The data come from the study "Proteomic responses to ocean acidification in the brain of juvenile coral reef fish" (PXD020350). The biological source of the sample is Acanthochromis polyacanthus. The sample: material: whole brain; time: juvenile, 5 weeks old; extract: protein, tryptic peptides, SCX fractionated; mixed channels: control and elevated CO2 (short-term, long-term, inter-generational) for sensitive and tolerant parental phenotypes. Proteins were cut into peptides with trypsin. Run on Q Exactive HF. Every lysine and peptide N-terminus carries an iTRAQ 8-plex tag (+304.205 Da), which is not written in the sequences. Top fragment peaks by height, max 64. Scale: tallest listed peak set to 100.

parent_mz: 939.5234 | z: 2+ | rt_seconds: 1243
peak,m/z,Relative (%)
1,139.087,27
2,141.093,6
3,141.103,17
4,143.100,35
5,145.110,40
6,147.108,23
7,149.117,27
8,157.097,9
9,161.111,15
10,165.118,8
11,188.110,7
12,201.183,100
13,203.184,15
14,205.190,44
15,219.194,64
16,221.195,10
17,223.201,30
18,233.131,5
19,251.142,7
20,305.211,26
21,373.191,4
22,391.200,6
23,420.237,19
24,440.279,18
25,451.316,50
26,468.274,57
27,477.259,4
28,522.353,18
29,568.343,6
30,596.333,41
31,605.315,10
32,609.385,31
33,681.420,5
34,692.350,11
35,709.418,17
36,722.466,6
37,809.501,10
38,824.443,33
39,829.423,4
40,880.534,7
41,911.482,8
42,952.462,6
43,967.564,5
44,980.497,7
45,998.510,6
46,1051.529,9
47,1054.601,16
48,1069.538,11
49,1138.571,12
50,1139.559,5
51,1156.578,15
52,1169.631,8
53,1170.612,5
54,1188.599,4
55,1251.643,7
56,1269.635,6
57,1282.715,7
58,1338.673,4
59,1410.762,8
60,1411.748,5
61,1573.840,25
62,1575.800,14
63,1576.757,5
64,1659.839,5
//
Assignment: YQLDSSASISAK - 0.99
Modified residues: only the fixed ones; Elemental formula: C68[13C]14H136N20[15N]2O27; Error: -1.8 ppm; Explained intensity: 42%; Cleavages seen: 11 of 11; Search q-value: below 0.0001; Protein: Non-selective voltage-gated ion channel VDAC2 (A0A3Q1FK42); Location: 225-236; Organism: Acanthochromis polyacanthus; Observed mass: 1877.032 Da
Ions assigned: 305.211 = whole tag, 440.279 = a1, 451.316 = y1, 468.274 = b1, 522.353 = y2, 568.343 = a2, 596.333 = b2, 609.385 = y3, 681.420 = a3, 709.418 = b3, 722.466 = y4, 809.501 = y5, 824.443 = b4, 880.534 = y6, 911.482 = b5, 967.564 = y7, 980.497 = b6-18, 998.510 = b6, 1051.529 = b7-18, 1054.601 = y8, 1069.538 = b7, 1138.571 = b8-18, 1139.559 = b8-17, 1156.578 = b8, 1169.631 = y9, 1251.643 = b9-18, 1282.715 = y10, 1338.673 = b10-18, 1410.762 = y11